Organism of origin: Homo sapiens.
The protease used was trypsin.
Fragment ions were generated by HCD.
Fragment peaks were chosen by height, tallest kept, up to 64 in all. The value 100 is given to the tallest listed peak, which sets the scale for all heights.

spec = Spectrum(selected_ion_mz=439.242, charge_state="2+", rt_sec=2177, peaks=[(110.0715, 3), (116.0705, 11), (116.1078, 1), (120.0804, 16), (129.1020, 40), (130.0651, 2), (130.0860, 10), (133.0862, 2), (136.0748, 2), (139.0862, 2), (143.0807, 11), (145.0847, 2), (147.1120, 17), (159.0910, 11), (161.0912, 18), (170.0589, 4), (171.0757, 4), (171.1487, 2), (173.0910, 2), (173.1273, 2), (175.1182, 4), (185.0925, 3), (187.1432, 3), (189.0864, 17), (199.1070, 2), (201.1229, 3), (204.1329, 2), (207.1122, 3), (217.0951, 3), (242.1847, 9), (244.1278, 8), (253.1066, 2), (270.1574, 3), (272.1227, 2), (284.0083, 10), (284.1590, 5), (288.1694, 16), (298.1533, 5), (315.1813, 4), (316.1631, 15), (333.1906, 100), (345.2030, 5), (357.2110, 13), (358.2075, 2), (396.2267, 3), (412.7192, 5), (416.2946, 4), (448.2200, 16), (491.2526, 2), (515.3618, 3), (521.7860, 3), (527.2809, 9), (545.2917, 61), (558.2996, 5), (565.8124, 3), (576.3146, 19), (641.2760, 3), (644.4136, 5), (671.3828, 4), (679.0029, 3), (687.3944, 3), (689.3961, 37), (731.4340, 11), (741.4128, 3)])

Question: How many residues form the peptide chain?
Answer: 7 residues in total.

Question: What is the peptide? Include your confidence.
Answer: STLKDWK
Probability correct: 0.99
Alternatives: none

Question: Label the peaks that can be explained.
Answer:
129.1020  y1-H2O
130.0860  y1-NH3
147.1120  y1
159.0910  imm(W)
161.0912  a2
171.0757  b2-H2O
189.0864  b2
242.1847  internal-LK
244.1278  internal-KD
284.1590  b3-H2O
315.1813  y2-H2O
316.1631  y2-NH3
333.1906  y2
345.2030  y5²⁺
357.2110  internal-LKD
448.2200  y3
527.2809  b5-H2O
545.2917  b5
558.2996  y4-H2O
576.3146  y4
671.3828  y5-H2O
689.3961  y5